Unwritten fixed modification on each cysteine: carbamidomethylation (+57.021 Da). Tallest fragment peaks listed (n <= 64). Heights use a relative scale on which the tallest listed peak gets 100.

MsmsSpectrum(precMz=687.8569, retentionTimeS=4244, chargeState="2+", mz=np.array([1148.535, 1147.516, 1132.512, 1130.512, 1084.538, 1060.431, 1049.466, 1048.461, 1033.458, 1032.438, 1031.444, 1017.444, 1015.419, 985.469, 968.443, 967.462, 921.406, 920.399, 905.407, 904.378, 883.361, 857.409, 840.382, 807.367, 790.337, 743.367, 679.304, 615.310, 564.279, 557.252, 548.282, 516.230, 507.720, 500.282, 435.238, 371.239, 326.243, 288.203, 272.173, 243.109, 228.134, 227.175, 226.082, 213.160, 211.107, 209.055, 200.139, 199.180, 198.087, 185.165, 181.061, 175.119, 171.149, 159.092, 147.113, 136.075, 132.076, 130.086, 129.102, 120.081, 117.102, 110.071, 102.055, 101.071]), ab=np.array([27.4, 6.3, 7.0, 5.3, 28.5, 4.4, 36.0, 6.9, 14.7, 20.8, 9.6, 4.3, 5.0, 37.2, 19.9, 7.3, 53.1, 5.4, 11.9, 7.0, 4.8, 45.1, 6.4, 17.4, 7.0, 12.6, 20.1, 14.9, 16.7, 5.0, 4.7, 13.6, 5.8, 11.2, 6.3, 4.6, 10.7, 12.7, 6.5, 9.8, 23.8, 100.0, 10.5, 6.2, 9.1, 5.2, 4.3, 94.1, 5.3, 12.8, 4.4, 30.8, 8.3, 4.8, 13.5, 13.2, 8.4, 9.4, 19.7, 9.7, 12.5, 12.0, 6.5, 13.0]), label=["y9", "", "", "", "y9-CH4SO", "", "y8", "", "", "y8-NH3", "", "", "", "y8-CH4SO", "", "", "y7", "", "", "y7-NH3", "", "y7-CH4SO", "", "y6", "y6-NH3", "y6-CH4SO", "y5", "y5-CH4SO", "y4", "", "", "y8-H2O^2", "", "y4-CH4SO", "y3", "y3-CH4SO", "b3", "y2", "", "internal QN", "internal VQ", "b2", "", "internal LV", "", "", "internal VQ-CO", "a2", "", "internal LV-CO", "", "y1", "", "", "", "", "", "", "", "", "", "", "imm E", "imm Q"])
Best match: LLVQNQDEM[Oxidation]LR
Match confidence: 0.99
Explained intensity: 71%
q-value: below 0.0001
Protein match: ADP/ATP translocase (MEDL_43957, A0A8S3TBB4)
Location: 57-67
Taxon: Mytilus edulis
Neutral mass: 1373.699 Da
Stretches of unproven order: none

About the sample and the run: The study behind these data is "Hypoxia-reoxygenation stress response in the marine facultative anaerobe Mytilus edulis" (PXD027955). This sample is of Mytilus edulis origin. Sample details: material: digestive gland mitochondria; extract: phosphoprotein enrichment; treatment: normoxic control. Digest: trypsin. Analysis was carried out on Q Exactive.